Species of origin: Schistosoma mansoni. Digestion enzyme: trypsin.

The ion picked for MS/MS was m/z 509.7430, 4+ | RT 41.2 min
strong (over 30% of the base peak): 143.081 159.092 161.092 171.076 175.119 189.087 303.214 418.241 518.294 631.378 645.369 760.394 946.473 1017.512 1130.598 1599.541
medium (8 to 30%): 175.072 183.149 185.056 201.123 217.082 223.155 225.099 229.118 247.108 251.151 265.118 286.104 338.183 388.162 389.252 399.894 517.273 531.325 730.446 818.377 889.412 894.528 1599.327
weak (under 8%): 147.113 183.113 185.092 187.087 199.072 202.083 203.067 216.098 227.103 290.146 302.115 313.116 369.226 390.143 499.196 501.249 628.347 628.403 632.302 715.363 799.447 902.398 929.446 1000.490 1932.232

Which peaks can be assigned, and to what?
y1 = 147.113; y2 = 303.214; y3 = 418.241; y4 = 531.325; y5 = 645.369; y6 = 760.394; y7 = 946.473; y8 = 1017.512; y9 = 1130.598; b2 = 189.087; y5-NH3 = 628.347; y7-NH3 = 929.446; y8-NH3 = 1000.490; b2-H2O = 171.076; b3-H2O = 286.104; a2 = 161.092; int(DS-CO) = 175.072; int(DS-H2O) = 185.056; int(TD-H2O) = 199.072; int(LD-CO) = 201.123; int(DS) = 203.067; int(SQ) = 216.098; int(TD) = 217.082; int(HL-CO) = 223.155; int(SH) = 225.099; int(LD) = 229.118; int(HL) = 251.151; int(WD) = 302.115; int(SHL) = 338.183; int(YSH) = 388.162; int(YSHL) = 501.249; imm W = 159.092

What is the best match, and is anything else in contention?
STDSQYSHLAWDNLDRK
Estimated probability: 99%
Lower-ranked matches: n/a

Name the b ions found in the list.
b2.

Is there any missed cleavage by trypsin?
Count: 1. Location: after R16.

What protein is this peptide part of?
Thioredoxin peroxidase (TPx-1, O97161), residues 73 to 89 (shared; other genes: 1).